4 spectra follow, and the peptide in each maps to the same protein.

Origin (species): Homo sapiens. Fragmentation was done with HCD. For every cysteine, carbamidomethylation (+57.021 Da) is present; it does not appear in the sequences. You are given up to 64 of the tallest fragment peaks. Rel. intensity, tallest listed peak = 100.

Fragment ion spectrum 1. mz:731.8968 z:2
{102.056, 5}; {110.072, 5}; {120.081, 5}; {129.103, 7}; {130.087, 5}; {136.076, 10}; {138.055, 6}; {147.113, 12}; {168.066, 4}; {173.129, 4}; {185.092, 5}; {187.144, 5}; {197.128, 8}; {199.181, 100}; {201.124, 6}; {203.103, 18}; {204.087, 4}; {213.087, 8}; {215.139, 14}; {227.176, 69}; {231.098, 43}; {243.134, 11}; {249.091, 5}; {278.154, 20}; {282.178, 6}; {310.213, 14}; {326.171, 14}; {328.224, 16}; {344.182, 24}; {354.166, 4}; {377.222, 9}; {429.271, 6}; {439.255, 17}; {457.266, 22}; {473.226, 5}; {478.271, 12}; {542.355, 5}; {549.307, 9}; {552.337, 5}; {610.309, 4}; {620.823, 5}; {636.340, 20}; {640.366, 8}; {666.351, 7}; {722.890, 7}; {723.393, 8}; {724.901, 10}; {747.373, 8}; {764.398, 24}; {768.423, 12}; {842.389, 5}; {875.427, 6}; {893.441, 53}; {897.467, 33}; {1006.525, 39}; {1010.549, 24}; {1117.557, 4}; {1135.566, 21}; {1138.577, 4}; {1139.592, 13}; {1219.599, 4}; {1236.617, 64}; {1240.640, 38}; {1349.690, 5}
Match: ILTELEQSATVMK
Posterior probability: 99%
Fragment ions:
{102.056, 5} immonium E; {110.072, 5} ?; {120.081, 5} ?; {129.103, 7} y1-18; {130.087, 5} y1-17; {136.076, 10} ?; {138.055, 6} ?; {147.113, 12} y1; {168.066, 4} ?; {173.129, 4} int TV-28; {185.092, 5} ?; {187.144, 5} int LT-28; {197.128, 8} int LT-18; {199.181, 100} a2; {201.124, 6} int TV; {203.103, 18} int TE-28; {204.087, 4} ?; {213.087, 8} int TE-18; {215.139, 14} int LT; {227.176, 69} b2; {231.098, 43} int TE; {243.134, 11} int EL; {249.091, 5} ?; {278.154, 20} y2; {282.178, 6} ?; {310.213, 14} b3-18; {326.171, 14} int LTE-18; {328.224, 16} b3; {344.182, 24} int LTE; {354.166, 4} ?; {377.222, 9} y3; {429.271, 6} a4; {439.255, 17} b4-18; {457.266, 22} b4; {473.226, 5} int TELE; {478.271, 12} y4; {542.355, 5} ?; {549.307, 9} y5; {552.337, 5} b5-18; {610.309, 4} ?; {620.823, 5} ?; {636.340, 20} y6; {640.366, 8} ?; {666.351, 7} y12-18^2; {722.890, 7} precursor-18^2; {723.393, 8} precursor-18^2 iso1; {724.901, 10} ?; {747.373, 8} y7-17; {764.398, 24} y7; {768.423, 12} ?; {842.389, 5} ?; {875.427, 6} y8-18; {893.441, 53} y8; {897.467, 33} ?; {1006.525, 39} y9; {1010.549, 24} ?; {1117.557, 4} y10-18; {1135.566, 21} y10; {1138.577, 4} ?; {1139.592, 13} ?; {1219.599, 4} y11-17; {1236.617, 64} y11; {1240.640, 38} ?; {1349.690, 5} y12

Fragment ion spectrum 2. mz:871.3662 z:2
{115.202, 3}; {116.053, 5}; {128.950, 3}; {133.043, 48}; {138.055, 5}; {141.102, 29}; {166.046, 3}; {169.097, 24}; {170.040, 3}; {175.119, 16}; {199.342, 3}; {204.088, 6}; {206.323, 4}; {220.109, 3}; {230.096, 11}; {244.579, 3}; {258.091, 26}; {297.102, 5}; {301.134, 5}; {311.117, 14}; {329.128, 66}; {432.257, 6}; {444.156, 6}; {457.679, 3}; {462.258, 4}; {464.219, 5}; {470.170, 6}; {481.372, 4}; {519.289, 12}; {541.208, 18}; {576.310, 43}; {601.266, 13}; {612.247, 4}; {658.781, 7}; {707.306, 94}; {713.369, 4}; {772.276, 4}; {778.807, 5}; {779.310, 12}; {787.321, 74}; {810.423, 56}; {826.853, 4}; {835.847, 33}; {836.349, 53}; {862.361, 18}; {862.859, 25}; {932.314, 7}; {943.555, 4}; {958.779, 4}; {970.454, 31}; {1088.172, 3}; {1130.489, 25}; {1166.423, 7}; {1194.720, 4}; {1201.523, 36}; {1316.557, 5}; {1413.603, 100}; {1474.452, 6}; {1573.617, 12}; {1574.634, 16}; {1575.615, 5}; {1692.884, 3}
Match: APCPDACCPHGSSGLR
Posterior probability: 99%
Fragment ions:
{115.202, 3} ?; {116.053, 5} ?; {128.950, 3} ?; {133.043, 48} immonium C(cam); {138.055, 5} ?; {141.102, 29} a2; {166.046, 3} ?; {169.097, 24} b2; {170.040, 3} ?; {175.119, 16} y1; {199.342, 3} ?; {204.088, 6} ?; {206.323, 4} ?; {220.109, 3} ?; {230.096, 11} int PC-28; {244.579, 3} ?; {258.091, 26} int PC; {297.102, 5} ?; {301.134, 5} a3; {311.117, 14} b3-18; {329.128, 66} b3; {432.257, 6} y4; {444.156, 6} int CPDA; {457.679, 3} ?; {462.258, 4} ?; {464.219, 5} ?; {470.170, 6} int PCPD; {481.372, 4} ?; {519.289, 12} y5; {541.208, 18} b5; {576.310, 43} y6; {601.266, 13} y11^2; {612.247, 4} b6; {658.781, 7} y12^2; {707.306, 94} y13^2; {713.369, 4} y7; {772.276, 4} b7; {778.807, 5} y14-17^2; {779.310, 12} ?; {787.321, 74} y14^2; {810.423, 56} y8; {826.853, 4} ?; {835.847, 33} y15^2; {836.349, 53} y15^2 iso1; {862.361, 18} precursor-18^2; {862.859, 25} precursor-17^2; {932.314, 7} b8; {943.555, 4} ?; {958.779, 4} ?; {970.454, 31} y9; {1088.172, 3} ?; {1130.489, 25} y10; {1166.423, 7} b10; {1194.720, 4} ?; {1201.523, 36} y11; {1316.557, 5} y12; {1413.603, 100} y13; {1474.452, 6} ?; {1573.617, 12} ?; {1574.634, 16} ?; {1575.615, 5} ?; {1692.884, 3} ?

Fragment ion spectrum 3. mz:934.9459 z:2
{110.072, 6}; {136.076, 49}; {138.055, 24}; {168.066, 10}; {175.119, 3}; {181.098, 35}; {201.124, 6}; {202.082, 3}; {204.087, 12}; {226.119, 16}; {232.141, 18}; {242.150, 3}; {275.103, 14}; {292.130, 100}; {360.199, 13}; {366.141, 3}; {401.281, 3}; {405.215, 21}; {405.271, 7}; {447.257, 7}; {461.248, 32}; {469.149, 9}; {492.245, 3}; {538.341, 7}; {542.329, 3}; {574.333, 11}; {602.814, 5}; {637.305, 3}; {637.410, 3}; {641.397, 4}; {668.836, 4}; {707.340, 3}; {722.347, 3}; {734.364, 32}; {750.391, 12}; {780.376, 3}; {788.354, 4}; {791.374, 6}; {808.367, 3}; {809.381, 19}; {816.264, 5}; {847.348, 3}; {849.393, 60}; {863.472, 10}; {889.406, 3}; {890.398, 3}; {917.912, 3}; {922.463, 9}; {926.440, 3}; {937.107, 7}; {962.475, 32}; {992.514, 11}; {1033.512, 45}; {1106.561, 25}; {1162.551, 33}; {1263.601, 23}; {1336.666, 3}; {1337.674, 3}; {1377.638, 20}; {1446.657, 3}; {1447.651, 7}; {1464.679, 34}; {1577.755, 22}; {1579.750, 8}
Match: YQLSNTEAIDCITQGR
Posterior probability: 99%
Fragment ions:
{110.072, 6} ?; {136.076, 49} immonium Y; {138.055, 24} ?; {168.066, 10} ?; {175.119, 3} y1; {181.098, 35} ?; {201.124, 6} int LS; {202.082, 3} int SN; {204.087, 12} ?; {226.119, 16} ?; {232.141, 18} y2; {242.150, 3} int QL; {275.103, 14} b2-17; {292.130, 100} b2; {360.199, 13} y3; {366.141, 3} ?; {401.281, 3} ?; {405.215, 21} b3; {405.271, 7} ?; {447.257, 7} ?; {461.248, 32} y4; {469.149, 9} ?; {492.245, 3} b4; {538.341, 7} ?; {542.329, 3} ?; {574.333, 11} y5; {602.814, 5} ?; {637.305, 3} ?; {637.410, 3} ?; {641.397, 4} ?; {668.836, 4} ?; {707.340, 3} b6; {722.347, 3} ?; {734.364, 32} y6; {750.391, 12} ?; {780.376, 3} y14-18^2; {788.354, 4} ?; {791.374, 6} ?; {808.367, 3} ?; {809.381, 19} ?; {816.264, 5} ?; {847.348, 3} ?; {849.393, 60} y7; {863.472, 10} ?; {889.406, 3} b8-18; {890.398, 3} b8-17; {917.912, 3} ?; {922.463, 9} ?; {926.440, 3} precursor-17^2; {937.107, 7} ?; {962.475, 32} y8; {992.514, 11} ?; {1033.512, 45} y9; {1106.561, 25} ?; {1162.551, 33} y10; {1263.601, 23} y11; {1336.666, 3} ?; {1337.674, 3} ?; {1377.638, 20} y12; {1446.657, 3} y13-18; {1447.651, 7} y13-17; {1464.679, 34} y13; {1577.755, 22} y14; {1579.750, 8} ?

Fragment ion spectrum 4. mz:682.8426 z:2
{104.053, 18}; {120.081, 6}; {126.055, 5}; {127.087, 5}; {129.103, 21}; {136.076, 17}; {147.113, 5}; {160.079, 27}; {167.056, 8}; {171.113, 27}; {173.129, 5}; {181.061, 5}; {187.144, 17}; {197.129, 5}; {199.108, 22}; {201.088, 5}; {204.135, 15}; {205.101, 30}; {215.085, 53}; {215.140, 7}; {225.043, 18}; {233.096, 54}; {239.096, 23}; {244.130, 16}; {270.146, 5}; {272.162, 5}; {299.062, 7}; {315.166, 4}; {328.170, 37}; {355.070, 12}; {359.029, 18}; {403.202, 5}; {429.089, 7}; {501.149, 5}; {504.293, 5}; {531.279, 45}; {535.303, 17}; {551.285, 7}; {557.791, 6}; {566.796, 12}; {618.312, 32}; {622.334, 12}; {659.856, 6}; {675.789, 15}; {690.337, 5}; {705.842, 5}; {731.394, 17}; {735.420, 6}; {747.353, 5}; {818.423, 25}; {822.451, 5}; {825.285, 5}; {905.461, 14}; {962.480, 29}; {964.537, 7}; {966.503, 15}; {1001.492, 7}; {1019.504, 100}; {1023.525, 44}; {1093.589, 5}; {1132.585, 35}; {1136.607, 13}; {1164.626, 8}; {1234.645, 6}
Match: MTLGGSSLSPTEGK
Posterior probability: 99%
Fragment ions:
{104.053, 18} immonium M; {120.081, 6} ?; {126.055, 5} ?; {127.087, 5} ?; {129.103, 21} y1-18; {136.076, 17} ?; {147.113, 5} y1; {160.079, 27} ?; {167.056, 8} ?; {171.113, 27} int LG; {173.129, 5} ?; {181.061, 5} ?; {187.144, 17} int TL-28; {197.129, 5} int TL-18; {199.108, 22} int PT; {201.088, 5} ?; {204.135, 15} y2; {205.101, 30} a2; {215.085, 53} b2-18; {215.140, 7} int TL; {225.043, 18} ?; {233.096, 54} b2; {239.096, 23} ?; {244.130, 16} ?; {270.146, 5} ?; {272.162, 5} int TLG; {299.062, 7} ?; {315.166, 4} y3-18; {328.170, 37} b3-18; {355.070, 12} ?; {359.029, 18} ?; {403.202, 5} b4; {429.089, 7} ?; {501.149, 5} ?; {504.293, 5} ?; {531.279, 45} y5; {535.303, 17} ?; {551.285, 7} ?; {557.791, 6} y12-18^2; {566.796, 12} y12^2; {618.312, 32} y6; {622.334, 12} ?; {659.856, 6} ?; {675.789, 15} ?; {690.337, 5} ?; {705.842, 5} ?; {731.394, 17} y7; {735.420, 6} ?; {747.353, 5} ?; {818.423, 25} y8; {822.451, 5} ?; {825.285, 5} ?; {905.461, 14} y9; {962.480, 29} y10; {964.537, 7} ?; {966.503, 15} ?; {1001.492, 7} y11-18; {1019.504, 100} y11; {1023.525, 44} ?; {1093.589, 5} ?; {1132.585, 35} y12; {1136.607, 13} ?; {1164.626, 8} ?; {1234.645, 6} ?

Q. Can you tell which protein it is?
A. High affinity nerve growth factor receptor (NTRK1, P04629).

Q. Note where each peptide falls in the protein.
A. APCPDACCPHGSSGLR (34-49), ILTELEQSATVMK (228-240), MTLGGSSLSPTEGK (469-482), YQLSNTEAIDCITQGR (729-744).

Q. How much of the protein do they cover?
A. Coverage: 59 of 796 residues, 7%.